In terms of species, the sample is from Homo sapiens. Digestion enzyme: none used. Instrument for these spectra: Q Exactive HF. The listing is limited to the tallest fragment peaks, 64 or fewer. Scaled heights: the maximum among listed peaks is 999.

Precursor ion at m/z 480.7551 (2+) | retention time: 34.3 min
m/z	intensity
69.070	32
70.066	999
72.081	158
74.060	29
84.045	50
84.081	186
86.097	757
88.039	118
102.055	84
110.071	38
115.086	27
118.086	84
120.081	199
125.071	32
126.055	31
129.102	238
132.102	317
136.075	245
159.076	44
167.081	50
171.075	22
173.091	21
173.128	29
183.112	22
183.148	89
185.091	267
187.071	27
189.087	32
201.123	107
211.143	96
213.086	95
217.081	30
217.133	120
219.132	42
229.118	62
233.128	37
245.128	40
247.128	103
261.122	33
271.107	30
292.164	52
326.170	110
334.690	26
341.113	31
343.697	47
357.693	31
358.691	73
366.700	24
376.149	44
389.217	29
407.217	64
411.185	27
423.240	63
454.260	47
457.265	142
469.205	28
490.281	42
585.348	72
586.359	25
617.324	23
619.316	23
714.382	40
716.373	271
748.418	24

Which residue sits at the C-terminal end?
Leucine or isoleucine (L/I)

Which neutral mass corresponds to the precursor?
By the relation M = (m/z − 1.00728) × 2, M is 959.496 Da.

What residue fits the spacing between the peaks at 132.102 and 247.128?
Observed 115.026, residue mass 115.027, matched to aspartate (D).

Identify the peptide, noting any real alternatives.
DPYKPLDI
Estimated confidence: high, 99%

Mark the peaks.
70.066: imm. P | 84.081: imm. K-NH3 | 86.097: imm. L/I | 88.039: a1 | 132.102: y1 | 136.075: imm. Y | 183.148: internal PL-CO | 185.091: a2 | 211.143: internal PL | 213.086: b2 | 229.118: y2-H2O | 233.128: internal PY-CO | 247.128: y2 | 261.122: internal PY | 292.164: internal YK | 326.170: internal PLD | 357.693: b6^2 | 376.149: b3 | 389.217: internal PYK | 423.240: y7^2 | 457.265: y4 | 714.382: b6 | 748.418: y6

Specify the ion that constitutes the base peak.
The peak at m/z 70.066 is imm. P: the immonium ion of proline.

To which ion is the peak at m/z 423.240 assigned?
The peak at m/z 423.240 is assigned to y7^2, which represents the last 7 residues (PYKPLDI), charge 2+.